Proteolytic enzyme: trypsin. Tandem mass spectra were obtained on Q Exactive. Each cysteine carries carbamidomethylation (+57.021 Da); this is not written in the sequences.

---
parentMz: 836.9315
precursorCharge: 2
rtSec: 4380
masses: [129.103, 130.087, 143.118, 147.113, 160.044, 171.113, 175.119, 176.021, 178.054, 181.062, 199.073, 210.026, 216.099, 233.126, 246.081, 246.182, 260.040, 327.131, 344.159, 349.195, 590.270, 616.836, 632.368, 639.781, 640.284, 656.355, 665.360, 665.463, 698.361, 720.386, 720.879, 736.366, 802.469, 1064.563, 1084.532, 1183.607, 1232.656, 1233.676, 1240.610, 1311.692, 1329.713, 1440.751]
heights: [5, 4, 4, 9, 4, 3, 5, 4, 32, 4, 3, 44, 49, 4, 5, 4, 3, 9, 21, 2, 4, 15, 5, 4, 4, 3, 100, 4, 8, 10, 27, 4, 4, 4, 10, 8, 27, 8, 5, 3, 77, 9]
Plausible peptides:
#1 SQQPPAFDAVKEEVK | 99%
Formula: C74H117N19O25; Calculated mass: 1671.8468 Da; Bonds covered: 8 of 14; Neutral mass: 1671.848 Da
Marked peaks: y12++ 665.360; y12 1329.713; b2 216.099; y13-NH3++ 720.879; y11 1232.656; b3 344.159; y11++ 616.836; y13-H2O++ 720.386; b3-NH3 327.131; y13-NH3 1440.751; y1 147.113; y5 632.368; y1-H2O 129.103; y7 802.469; internal AV-CO 143.118; y2 246.182; y1-NH3 130.087; y9 1064.563; b2-NH3 199.073; y12-H2O++ 656.355; internal AV 171.113; y12-H2O 1311.692